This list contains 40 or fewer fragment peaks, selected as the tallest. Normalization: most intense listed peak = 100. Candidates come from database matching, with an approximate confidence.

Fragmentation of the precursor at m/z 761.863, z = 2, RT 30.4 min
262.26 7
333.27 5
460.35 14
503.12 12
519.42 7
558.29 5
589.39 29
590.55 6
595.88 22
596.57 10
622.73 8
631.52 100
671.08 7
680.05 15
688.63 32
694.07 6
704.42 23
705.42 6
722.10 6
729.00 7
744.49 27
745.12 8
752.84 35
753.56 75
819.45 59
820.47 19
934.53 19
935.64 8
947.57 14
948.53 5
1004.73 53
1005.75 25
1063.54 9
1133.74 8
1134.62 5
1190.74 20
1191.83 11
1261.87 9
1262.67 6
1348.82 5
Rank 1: FNAGEGKDDETLAR 99%
Modifications: none
Chemical formula: C63H99N19O25
Matched intensity: 76%
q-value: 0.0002
Protein: Phosphoglycerate kinase (pgk, A0A1E7YWR9)
Residues: 120-133
Taxon: Acidithiobacillus caldus
Matched peaks:
| m/z | ion |
|---|---|
| 460.35 | y4 |
| 589.39 | y5 +E |
| 819.45 | y7 +DD |
| 947.57 | y8 +K |
| 1004.73 | y9 +G |
| 503.12 | y9²⁺ |
| 1133.74 | y10 +E |
| 1190.74 | y11 +G |
| 595.88 | y11²⁺ |
| 1261.87 | y12 +A |
| 631.52 | y12²⁺ |
| 688.63 | y13²⁺ +N |
| 262.26 | b2 +FN |
| 333.27 | b3 +A |
| 519.42 | b5 +GE |
| 934.53 | b9 |
| 1063.54 | b10 +E |
| 1348.82 | b13 +TLA |
| 558.29 | b6-H2O |
| 704.42 | y6 or b7 |
| 752.84 | prec-H2O²⁺ |
| 590.55 | y5+i |
| 820.47 | y7+i |
| 935.64 | b9+i |
| 948.53 | y8+i |
| 1005.75 | y9+i |
| 1134.62 | y10+i |
| 1191.83 | y11+i |

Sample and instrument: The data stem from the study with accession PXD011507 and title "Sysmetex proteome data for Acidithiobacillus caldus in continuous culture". Source species: Acidithiobacillus caldus. Reference proteome of the acidophilic sulfur-oxidising bacterium Acidithiobacillus caldus grown axenically in continuous culture, part of a biomining project studying planktonic and biofilm cells of single and mixed acidophile cultures on chalcopyrite. Recorded for this sample: strain: DSM 8584; genome: GCF_000175575.2; setting: axenic continuous culture, 38 °C; medium: Mackintosh basal salt medium with 5 mM potassium tetrathionate, pH 2.0. Proteins were cut into peptides with trypsin. Spectra were acquired by CID fragmentation; the instrument was LTQ Orbitrap Elite. Fragment masses are of low resolution, good to about 0.5 m/z.